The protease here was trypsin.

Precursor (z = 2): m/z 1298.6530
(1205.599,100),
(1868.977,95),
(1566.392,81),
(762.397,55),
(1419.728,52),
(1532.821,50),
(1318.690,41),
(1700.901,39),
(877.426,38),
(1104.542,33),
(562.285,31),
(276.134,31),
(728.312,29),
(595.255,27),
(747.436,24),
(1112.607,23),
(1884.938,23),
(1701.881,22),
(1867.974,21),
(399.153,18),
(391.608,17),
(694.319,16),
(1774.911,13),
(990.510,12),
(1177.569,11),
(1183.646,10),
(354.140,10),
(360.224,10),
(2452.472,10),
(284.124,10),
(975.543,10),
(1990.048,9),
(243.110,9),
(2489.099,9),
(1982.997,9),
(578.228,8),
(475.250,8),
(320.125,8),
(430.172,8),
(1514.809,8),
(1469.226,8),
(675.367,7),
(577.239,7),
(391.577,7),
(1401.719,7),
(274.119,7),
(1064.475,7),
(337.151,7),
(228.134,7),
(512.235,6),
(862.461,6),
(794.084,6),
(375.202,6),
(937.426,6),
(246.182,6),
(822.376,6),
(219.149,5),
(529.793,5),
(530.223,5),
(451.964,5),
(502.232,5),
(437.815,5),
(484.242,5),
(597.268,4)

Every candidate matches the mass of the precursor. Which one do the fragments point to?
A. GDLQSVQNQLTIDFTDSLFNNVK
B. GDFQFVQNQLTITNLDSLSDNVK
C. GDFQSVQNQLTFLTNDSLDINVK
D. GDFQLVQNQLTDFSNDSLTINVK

Which one? B, GDFQFVQNQLTITNLDSLSDNVK. Per candidate, the matched b and y ions number 2 for A, 20 for B, 3 for C and 3 for D.

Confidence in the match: confident
Marked peaks:
- 228.134: int VQ
- 243.110: int QN
- 246.182: y2
- 276.134: int FQ
- 320.125: b3
- 360.224: y3
- 375.202: int QFV
- 430.172: b4-H2O
- 475.250: y4
- 562.285: y5
- 577.239: b5-H2O
- 578.228: b5-NH3
- 595.255: b5
- 675.367: y6
- 694.319: b6
- 762.397: y7
- 822.376: b7
- 877.426: y8
- 990.510: y9
- 1064.475: b9
- 1104.542: y10
- 1177.569: b10
- 1205.599: y11
- 1318.690: y12
- 1401.719: y13-H2O
- 1419.728: y13
- 1514.809: y14-H2O
- 1532.821: y14
- 1701.881: b15-H2O
- 1774.911: y16
- 1884.938: y17-H2O